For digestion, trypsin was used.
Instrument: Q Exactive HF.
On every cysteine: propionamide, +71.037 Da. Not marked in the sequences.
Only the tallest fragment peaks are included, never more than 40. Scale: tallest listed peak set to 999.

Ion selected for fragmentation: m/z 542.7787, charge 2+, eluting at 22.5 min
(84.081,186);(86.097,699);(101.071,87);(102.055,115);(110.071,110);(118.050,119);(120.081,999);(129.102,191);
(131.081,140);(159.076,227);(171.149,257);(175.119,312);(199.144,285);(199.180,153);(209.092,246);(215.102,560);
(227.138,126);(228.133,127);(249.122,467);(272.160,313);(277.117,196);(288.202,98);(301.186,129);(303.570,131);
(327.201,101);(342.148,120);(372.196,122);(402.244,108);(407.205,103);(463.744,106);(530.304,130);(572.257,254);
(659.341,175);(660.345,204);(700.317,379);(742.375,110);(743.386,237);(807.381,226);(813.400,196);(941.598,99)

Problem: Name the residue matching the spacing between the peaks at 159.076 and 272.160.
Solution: The match is leucine or isoleucine (L/I): gap 113.084, residue mass 113.084.

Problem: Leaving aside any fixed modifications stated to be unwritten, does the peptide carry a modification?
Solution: No.

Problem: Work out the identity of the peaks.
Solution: 175.119 is y_1 +R | 572.257 is y_4 +HME | 700.317 is y_5 +Q | 813.400 is y_6 +I | 407.205 is y_6 2+ | 463.744 is y_7 2+ +L | 159.076 is b_2 +SA | 272.160 is b_3 +L | 342.148 is y_5-NH3 2+ | 131.081 is a_2 | 86.097 is immonium L/I | 101.071 is immonium Q | 102.055 is immonium E | 110.071 is immonium H

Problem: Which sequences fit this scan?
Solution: SALIQHMER
Confidence in the match: fairly high, 90%
Other possibilities: nothing close

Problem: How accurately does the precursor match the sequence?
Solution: The m/z should be 542.7820 in theory, so the error is -6.1 ppm.

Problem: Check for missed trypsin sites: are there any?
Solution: No site was missed.

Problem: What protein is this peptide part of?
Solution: Alanine--glyoxylate aminotransferase 2, mitochondrial (AGXT2, Q17QF0), residues 503 to 511.

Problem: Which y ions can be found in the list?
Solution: y1, y4, y5, y6 and y7.